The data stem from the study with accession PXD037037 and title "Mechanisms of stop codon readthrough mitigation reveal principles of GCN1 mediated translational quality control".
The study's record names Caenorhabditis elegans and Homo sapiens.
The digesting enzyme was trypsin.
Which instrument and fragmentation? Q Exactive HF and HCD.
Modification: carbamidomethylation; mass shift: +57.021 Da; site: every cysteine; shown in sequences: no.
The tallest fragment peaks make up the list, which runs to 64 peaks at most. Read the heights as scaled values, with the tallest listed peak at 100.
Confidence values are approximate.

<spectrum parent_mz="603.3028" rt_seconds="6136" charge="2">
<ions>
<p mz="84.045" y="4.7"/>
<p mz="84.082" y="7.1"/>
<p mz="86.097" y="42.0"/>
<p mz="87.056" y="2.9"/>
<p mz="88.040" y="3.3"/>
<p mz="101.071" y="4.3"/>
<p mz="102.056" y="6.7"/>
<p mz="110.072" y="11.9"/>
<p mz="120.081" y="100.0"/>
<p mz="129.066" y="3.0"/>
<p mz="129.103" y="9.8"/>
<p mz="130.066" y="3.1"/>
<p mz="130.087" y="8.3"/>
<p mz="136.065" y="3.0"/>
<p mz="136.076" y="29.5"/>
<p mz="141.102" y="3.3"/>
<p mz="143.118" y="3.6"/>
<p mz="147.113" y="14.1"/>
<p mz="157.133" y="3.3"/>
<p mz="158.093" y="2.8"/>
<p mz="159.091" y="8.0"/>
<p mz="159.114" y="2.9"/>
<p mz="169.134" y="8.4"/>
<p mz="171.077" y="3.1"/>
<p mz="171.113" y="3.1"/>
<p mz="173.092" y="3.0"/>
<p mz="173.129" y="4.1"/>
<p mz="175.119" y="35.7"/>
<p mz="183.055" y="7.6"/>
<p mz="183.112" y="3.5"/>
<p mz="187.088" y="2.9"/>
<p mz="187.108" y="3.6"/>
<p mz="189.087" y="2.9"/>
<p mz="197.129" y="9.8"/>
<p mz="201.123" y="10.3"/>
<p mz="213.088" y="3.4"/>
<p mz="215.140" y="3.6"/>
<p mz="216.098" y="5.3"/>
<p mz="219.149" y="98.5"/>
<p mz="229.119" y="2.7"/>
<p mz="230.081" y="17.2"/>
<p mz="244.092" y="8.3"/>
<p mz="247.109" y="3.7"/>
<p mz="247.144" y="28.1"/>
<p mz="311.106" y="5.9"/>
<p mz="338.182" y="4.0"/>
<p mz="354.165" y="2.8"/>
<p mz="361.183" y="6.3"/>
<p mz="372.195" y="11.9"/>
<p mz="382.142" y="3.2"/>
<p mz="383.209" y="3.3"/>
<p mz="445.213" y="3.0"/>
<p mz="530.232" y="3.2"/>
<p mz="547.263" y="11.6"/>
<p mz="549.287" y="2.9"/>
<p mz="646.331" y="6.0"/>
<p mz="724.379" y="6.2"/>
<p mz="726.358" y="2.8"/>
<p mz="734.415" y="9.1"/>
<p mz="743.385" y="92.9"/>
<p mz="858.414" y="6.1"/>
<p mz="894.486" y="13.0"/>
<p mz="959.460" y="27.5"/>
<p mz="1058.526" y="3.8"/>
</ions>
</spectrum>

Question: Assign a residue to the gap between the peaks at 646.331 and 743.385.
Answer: The spacing comes out at 97.054. That corresponds to proline (P), residue mass 97.053.

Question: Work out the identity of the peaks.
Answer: y_1 +R = 175.119 | y_3 +AD = 361.183 | y_4 +W = 547.263 | y_5 +V = 646.331 | y_6 +P = 743.385 | y_6^2 = 372.195 | y_7 +D = 858.414 | y_8 +T = 959.460 | y_9 +V = 1058.526 | b_2 +FV = 247.144 | y_1-NH3 = 158.093 | y_4-NH3 = 530.232 | y_6-NH3 = 726.358 | b_4-H2O = 445.213 | a_2 = 219.149 | internal PV-CO = 169.134 | internal VT-CO = 173.129 | internal VT-H2O = 183.112 | internal PV = 197.129 | internal VT = 201.123 | internal DP = 213.088 | internal PVW = 383.209 | Imm-D = 88.040 | Imm-F = 120.081 | Imm-W = 159.091

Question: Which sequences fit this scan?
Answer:
#1 FVTDPVWADR - 99%

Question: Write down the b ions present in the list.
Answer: b2.

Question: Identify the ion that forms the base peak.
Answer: That peak, m/z 120.081, is Imm-F: the immonium ion of phenylalanine.

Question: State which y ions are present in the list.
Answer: y1, y3, y4, y5, y6, y7, y8 and y9.

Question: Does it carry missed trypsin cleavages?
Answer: None.